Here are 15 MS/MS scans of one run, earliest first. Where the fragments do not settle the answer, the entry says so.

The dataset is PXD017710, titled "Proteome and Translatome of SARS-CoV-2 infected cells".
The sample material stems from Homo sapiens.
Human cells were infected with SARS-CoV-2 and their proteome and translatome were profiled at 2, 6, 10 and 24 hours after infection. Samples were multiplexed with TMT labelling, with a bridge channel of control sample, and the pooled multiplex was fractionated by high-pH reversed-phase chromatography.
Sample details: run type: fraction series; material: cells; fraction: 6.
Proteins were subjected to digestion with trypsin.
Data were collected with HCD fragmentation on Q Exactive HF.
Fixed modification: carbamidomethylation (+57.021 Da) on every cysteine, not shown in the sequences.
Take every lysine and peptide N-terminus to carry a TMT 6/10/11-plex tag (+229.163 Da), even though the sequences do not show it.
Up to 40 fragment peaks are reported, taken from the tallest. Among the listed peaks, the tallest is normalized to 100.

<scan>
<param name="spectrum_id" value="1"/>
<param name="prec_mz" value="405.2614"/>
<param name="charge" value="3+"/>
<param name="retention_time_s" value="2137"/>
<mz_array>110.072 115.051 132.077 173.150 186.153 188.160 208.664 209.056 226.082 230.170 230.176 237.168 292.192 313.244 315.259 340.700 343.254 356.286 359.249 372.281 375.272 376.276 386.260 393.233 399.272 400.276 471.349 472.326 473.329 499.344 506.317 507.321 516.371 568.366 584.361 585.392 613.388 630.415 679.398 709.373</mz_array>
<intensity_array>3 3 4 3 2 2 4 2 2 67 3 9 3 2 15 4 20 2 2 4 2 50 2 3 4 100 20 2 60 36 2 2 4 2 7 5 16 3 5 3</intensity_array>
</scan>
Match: IGVNQPK
Probability: 0.99
Alternatives: -
Elemental formula: C49[13C]8H98N12[15N]2O14
Cleavages seen: 6 of 6
Ions assigned: 400.276 b2, 230.170 tag ion, 473.329 y2, 376.276 y1, 499.344 b3, 343.254 b1, 471.349 a3, 613.388 b4, 315.259 a1, 237.168 y2++, 584.361 y3-NH3, 585.392 a4, 372.281 a2, 359.249 y1-NH3

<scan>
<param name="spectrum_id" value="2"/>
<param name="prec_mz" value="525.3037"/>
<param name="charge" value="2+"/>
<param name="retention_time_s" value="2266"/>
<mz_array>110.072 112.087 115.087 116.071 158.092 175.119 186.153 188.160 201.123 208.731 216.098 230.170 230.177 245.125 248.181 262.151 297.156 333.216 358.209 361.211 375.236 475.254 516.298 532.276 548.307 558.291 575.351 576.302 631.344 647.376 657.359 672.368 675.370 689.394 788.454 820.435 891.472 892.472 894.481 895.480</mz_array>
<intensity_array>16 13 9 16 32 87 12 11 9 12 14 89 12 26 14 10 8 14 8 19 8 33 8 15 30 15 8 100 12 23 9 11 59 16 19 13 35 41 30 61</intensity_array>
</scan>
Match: MNTVLSR
Probability: 0.99
Alternatives: -
Elemental formula: C41[13C]4H81N12[15N]O13S
Cleavages seen: 6 of 6
Ions assigned: 576.302 b3, 230.170 tag ion, 175.119 y1, 675.370 b4, 475.254 b2, 158.092 y1-NH3, 548.307 a3, 245.125 y2-NH3, 647.376 a4, 788.454 b5, 361.211 b1, 689.394 y6, 558.291 b3-H2O, 333.216 a1, 216.098 internal-NT, 112.087 imm R-NH3, 672.368 y6-NH3, 262.151 y2, 201.123 internal-TV, 657.359 b4-H2O, 358.209 y3-NH3, 575.351 y5, 375.236 y3, 516.298 precursor-H2O++

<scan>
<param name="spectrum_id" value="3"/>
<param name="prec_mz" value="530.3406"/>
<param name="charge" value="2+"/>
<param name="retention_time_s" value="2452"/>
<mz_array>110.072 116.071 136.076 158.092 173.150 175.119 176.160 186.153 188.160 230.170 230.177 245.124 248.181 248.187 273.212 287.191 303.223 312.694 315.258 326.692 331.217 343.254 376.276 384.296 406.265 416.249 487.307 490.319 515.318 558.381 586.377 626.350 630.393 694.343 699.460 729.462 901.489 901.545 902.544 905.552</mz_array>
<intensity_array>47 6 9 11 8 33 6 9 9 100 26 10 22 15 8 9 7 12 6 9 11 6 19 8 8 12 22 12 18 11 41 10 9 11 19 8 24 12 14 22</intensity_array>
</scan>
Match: TVGVIVSR
Probability: 0.99
Alternatives: -
Elemental formula: C44[13C]4H87N12[15N]O13
Cleavages seen: 6 of 7
Ions assigned: 230.170 tag ion, 586.377 b4, 175.119 y1, 487.307 b3, 699.460 b5, 331.217 b1, 558.381 a4, 158.092 y1-NH3, 245.124 y2-NH3, 287.191 y5++, 630.393 y6, 729.462 y7, 303.223 a1

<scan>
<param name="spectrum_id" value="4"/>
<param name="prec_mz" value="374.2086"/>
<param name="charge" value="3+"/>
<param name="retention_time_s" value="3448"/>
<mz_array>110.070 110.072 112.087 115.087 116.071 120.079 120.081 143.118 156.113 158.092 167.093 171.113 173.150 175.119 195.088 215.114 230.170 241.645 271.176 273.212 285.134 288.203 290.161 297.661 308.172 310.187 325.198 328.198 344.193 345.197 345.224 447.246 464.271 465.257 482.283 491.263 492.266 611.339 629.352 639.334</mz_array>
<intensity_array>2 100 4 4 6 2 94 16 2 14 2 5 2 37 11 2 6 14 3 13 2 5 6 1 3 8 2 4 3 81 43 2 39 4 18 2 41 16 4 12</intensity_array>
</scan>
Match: DFFHGLR
Probability: 0.99
Alternatives: -
Elemental formula: C50[13C]4H78N13[15N]O12
Cleavages seen: 6 of 6
Ions assigned: 110.072 imm H, 120.081 imm F, 345.197 b1, 345.224 y3, 492.266 b2, 464.271 a2, 175.119 y1, 482.283 y4, 611.339 a3, 143.118 internal-GL-CO, 158.092 y1-NH3, 241.645 y4++, 639.334 b3, 195.088 internal-HG, 230.170 tag ion, 171.113 internal-GL, 288.203 y2, 328.198 y3-NH3, 112.087 imm R-NH3, 465.257 y4-NH3, 629.352 y5, 271.176 y2-NH3, 308.172 internal-HGL, 167.093 internal-HG-CO, 285.134 internal-FH

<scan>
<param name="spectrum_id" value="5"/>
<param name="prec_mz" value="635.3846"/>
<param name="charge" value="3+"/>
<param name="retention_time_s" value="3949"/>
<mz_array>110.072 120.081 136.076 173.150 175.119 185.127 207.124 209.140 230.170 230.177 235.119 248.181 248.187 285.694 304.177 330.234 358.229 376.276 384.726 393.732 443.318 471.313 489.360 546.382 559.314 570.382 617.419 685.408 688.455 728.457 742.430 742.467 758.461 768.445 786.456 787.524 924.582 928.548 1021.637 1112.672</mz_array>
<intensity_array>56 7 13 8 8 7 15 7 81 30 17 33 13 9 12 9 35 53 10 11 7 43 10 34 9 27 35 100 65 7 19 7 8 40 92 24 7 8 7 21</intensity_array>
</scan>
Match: QIVDTPPHVAAGLK
Probability: 0.99
Alternatives: -
Elemental formula: C81[13C]8H148N20[15N]2O23
Cleavages seen: 13 of 13
Ions assigned: 685.408 b4, 786.456 b5, 230.170 tag ion, 688.455 y5, 110.072 imm H, 376.276 y1, 471.313 b2, 768.445 b5-H2O, 617.419 y4, 358.229 b1, 546.382 y3, 570.382 b3, 787.524 y6, 235.119 internal-PH, 207.124 internal-PH-CO, 489.360 y2, 559.314 b8++, 330.234 a1, 758.461 a5, 924.582 y7, 1021.637 y8, 443.318 a2

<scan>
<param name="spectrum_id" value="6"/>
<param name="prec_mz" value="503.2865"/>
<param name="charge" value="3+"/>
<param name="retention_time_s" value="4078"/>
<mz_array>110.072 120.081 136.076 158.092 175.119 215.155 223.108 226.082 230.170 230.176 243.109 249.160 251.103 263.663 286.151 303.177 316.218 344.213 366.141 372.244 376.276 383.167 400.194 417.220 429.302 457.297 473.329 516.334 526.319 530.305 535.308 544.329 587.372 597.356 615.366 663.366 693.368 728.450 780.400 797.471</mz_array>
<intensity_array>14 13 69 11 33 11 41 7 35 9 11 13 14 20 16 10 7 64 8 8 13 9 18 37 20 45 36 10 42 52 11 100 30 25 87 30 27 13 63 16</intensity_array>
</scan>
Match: NISAISYINQR
Probability: 0.99
Alternatives: -
Elemental formula: C63[13C]4H111N18[15N]O20
Cleavages seen: 10 of 10
Ions assigned: 544.329 b3, 615.366 b4, 136.076 imm Y, 344.213 b1, 780.400 y6, 530.305 y4, 457.297 b2, 526.319 b3-H2O, 223.108 internal-SY-CO, 417.220 y3, 230.170 tag ion, 175.119 y1, 587.372 a4, 693.368 y5, 597.356 b4-H2O, 429.302 a2, 400.194 y3-NH3, 797.471 b6-H2O, 286.151 y2-NH3, 251.103 internal-SY, 728.450 b5, 243.109 internal-NQ, 158.092 y1-NH3, 303.177 y2, 516.334 a3, 316.218 a1

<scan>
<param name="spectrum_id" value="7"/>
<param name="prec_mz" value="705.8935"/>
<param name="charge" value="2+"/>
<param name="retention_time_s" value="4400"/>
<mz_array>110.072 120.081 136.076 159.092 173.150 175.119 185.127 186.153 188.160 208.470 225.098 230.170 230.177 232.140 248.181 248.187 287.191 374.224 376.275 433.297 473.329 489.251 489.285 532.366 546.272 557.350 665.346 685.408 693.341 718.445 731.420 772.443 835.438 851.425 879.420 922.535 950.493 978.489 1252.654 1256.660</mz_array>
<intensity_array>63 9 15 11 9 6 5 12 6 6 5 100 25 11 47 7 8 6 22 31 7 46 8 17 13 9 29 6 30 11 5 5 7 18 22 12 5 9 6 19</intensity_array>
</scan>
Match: GSDGFWVGK
Probability: 0.99
Alternatives: -
Elemental formula: C60[13C]8H101N13[15N]2O17
Cleavages seen: 8 of 8
Ions assigned: 230.170 tag ion, 489.251 b3, 433.297 y2, 693.341 b5, 665.346 a5, 879.420 b6, 376.275 y1, 851.425 a6, 532.366 y3, 546.272 b4, 922.535 y6, 159.092 imm W, 718.445 y4, 120.081 imm F, 978.489 b7, 287.191 b1, 374.224 b2, 950.493 a7

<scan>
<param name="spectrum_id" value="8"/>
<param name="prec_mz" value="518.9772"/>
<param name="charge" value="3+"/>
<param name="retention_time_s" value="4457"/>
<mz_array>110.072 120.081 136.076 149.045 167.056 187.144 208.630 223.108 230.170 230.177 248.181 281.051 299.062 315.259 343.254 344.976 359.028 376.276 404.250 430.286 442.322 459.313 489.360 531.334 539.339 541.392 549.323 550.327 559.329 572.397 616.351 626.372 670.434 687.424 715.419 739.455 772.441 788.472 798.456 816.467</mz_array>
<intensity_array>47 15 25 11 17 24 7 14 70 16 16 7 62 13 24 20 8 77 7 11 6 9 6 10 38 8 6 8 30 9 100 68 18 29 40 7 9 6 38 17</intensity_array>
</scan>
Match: LSEGVTISYK
Probability: 0.99
Alternatives: -
Elemental formula: C65[13C]8H121N13[15N]2O21
Cleavages seen: 9 of 9
Ions assigned: 616.351 b4, 376.276 y1, 230.170 tag ion, 626.372 y3, 715.419 b5, 798.456 b6-H2O, 539.339 y2, 559.329 b3, 687.424 a5, 136.076 imm Y, 343.254 b1, 816.467 b6, 315.259 a1, 430.286 b2, 531.334 a3, 739.455 y4, 788.472 a6

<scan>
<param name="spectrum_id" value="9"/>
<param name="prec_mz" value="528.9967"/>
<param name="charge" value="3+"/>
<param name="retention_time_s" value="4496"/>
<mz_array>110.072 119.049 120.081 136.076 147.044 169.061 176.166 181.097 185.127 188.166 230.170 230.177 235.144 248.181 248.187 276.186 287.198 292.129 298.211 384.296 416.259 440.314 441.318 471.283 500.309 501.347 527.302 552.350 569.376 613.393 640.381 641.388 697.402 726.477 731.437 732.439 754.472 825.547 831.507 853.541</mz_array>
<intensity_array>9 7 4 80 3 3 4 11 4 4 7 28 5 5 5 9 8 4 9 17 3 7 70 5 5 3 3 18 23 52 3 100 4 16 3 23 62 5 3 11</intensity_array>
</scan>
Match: SGGLPLVLSMLIR
Probability: 0.60
Alternatives: -
Ions assigned: 641.388 b5, 754.472 b6, 732.439 y6, 726.477 a6, 853.541 b7, 230.170 tag ion, 825.547 a7, 416.259 y7++, 831.507 y7

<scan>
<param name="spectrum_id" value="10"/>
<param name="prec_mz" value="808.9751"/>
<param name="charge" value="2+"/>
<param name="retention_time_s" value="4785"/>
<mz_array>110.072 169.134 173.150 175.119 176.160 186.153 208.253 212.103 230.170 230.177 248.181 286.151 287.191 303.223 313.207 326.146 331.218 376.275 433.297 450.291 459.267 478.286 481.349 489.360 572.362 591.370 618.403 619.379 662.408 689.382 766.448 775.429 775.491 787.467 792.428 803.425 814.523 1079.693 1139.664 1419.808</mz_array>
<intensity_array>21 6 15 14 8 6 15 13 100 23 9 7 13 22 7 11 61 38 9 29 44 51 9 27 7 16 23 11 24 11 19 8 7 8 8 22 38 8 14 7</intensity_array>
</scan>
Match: TFPNNPVELK
Probability: 0.99
Alternatives: -
Elemental formula: C69[13C]8H123N15[15N]2O20
Cleavages seen: 7 of 9
Ions assigned: 230.170 tag ion, 331.218 b1, 478.286 b2, 814.523 y5, 376.275 y1, 450.291 a2, 489.360 y2, 618.403 y3, 303.223 a1, 803.425 b5, 1139.664 y8, 212.103 internal-PN, 689.382 b4, 326.146 internal-PNN, 775.429 a5

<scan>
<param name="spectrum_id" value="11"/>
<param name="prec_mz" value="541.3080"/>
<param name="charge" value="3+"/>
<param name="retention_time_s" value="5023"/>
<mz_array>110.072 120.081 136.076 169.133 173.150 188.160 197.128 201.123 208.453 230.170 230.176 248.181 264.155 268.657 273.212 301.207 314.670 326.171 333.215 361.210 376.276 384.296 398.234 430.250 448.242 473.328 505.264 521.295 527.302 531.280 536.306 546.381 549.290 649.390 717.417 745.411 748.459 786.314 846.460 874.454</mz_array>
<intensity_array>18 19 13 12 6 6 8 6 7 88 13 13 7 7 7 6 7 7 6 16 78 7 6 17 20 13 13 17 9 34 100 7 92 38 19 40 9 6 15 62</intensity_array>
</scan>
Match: MSTPVEVLCK
Probability: 0.99
Alternatives: -
Elemental formula: C65[13C]8H126N14[15N]2O20S2
Cleavages seen: 8 of 9
Ions assigned: 536.306 y2, 549.290 b3, 230.170 tag ion, 376.276 y1, 874.454 b6, 745.411 b5, 649.390 y3, 531.280 b3-H2O, 448.242 b2, 717.417 a5, 521.295 a3, 430.250 y5-H2O++, 361.210 b1, 846.460 a6, 169.133 internal-PV-CO, 748.459 y4, 197.128 internal-PV, 326.171 internal-PVE, 268.657 y2++, 333.215 a1

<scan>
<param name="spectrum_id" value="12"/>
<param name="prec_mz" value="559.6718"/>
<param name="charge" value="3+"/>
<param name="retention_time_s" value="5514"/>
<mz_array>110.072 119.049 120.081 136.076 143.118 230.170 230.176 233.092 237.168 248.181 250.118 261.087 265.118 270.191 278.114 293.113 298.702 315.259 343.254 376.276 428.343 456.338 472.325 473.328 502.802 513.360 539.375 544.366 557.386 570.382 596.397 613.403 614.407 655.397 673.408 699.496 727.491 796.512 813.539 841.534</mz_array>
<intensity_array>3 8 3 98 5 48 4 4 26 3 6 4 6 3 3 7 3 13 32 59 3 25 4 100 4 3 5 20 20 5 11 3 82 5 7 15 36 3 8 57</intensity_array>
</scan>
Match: ILTGLNYEAPK
Probability: 0.99
Alternatives: -
Elemental formula: C72[13C]8H131N15[15N]2O21
Cleavages seen: 10 of 10
Ions assigned: 473.328 y2, 136.076 imm Y, 614.407 b4, 376.276 y1, 841.534 b6, 230.170 tag ion, 727.491 b5, 343.254 b1, 237.168 y2++, 456.338 b2, 544.366 y3, 557.386 b3, 699.496 a5, 315.259 a1, 596.397 b4-H2O, 813.539 a6, 673.408 y4, 293.113 internal-YE, 265.118 internal-YE-CO, 250.118 internal-NY-CO, 539.375 b3-H2O, 655.397 y4-H2O, 428.343 a2, 278.114 internal-NY

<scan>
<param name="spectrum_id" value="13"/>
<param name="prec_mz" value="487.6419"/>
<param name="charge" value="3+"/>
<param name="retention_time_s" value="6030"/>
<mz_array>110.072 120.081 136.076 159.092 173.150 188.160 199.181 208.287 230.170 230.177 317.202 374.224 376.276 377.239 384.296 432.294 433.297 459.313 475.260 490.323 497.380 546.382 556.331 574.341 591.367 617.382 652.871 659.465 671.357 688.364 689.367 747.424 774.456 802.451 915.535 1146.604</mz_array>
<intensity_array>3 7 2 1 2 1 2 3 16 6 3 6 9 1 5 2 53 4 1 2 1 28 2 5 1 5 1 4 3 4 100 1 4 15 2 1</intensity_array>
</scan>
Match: SGLSDIILGK
Probability: 0.99
Alternatives: -
Elemental formula: C60[13C]8H119N13[15N]2O19
Cleavages seen: 8 of 9
Ions assigned: 689.367 b5, 433.297 y2, 546.382 y3, 230.170 tag ion, 802.451 b6, 376.276 y1, 374.224 b2, 574.341 b4, 774.456 a6, 659.465 y4, 459.313 a3, 671.357 b5-H2O, 317.202 b1, 556.331 b4-H2O, 915.535 b7

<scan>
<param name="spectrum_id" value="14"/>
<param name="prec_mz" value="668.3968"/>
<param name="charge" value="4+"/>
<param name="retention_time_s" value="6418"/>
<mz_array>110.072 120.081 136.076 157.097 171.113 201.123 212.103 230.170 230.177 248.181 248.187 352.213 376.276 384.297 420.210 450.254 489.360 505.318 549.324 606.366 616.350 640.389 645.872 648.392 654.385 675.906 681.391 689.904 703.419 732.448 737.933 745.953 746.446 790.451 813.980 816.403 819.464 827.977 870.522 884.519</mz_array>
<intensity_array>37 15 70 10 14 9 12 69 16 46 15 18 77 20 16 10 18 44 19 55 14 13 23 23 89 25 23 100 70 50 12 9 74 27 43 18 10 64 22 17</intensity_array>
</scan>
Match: RREPIPSLEAIYLLSPTEK
Probability: 0.99
Alternatives: -
Elemental formula: C116[13C]8H206N28[15N]2O34
Cleavages seen: 10 of 18
Ions assigned: 689.904 b10++, 654.385 b9++, 376.276 y1, 746.446 b11++, 703.419 y4, 136.076 imm Y, 230.170 tag ion, 827.977 b12++, 606.366 y3, 505.318 y2, 790.451 y5, 645.872 b9-NH3++, 681.391 b10-NH3++, 352.213 y4++, 884.519 b13++, 737.933 b11-NH3++, 819.464 b12-NH3++, 201.123 internal-SL

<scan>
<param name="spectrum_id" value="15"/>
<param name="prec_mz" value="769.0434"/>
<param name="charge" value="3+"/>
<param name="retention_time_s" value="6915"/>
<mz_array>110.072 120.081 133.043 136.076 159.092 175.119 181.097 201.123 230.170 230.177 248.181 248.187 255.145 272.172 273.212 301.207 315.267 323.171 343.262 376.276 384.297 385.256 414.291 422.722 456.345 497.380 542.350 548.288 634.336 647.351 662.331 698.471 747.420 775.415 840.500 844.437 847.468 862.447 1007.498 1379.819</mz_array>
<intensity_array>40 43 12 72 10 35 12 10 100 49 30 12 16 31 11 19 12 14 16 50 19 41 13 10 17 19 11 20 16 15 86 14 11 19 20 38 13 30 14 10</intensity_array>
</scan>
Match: SSSGNISLYCCSIFDLPR
Probability: 0.99
Alternatives: -
Elemental formula: C96[13C]4H158N25[15N]O32S2
Cleavages seen: 10 of 17
Ions assigned: 230.170 tag ion, 662.331 b5, 136.076 imm Y, 120.081 imm F, 385.256 y3, 844.437 b7-H2O, 175.119 y1, 272.172 y2, 862.447 b7, 548.288 b4, 775.415 b6, 255.145 y2-NH3, 634.336 a5, 647.351 y5, 1007.498 y8, 847.468 y7, 133.043 imm C(cam), 747.420 a6, 201.123 internal-IS